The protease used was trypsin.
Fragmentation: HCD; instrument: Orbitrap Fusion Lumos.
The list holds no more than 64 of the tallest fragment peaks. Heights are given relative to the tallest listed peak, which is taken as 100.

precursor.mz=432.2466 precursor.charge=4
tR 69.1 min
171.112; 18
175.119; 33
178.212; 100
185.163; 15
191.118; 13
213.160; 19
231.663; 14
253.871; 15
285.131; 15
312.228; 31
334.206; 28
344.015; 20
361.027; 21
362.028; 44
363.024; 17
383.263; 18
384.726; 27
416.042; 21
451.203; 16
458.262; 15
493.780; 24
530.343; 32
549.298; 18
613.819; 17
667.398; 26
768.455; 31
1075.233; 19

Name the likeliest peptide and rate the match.
LVVAVEEAFTHIK[GG]R
Estimated probability: 0.99

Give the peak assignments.
171.112 → internal-VA
175.119 → y1
185.163 → a2
213.160 → b2
312.228 → b3
334.206 → y4++
383.263 → b4
384.726 → y5++
458.262 → y6++
493.780 → y7++
530.343 → y3
549.298 → y8-H2O++
613.819 → y9-H2O++
667.398 → y4
768.455 → y5

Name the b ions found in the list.
b2, b3 and b4.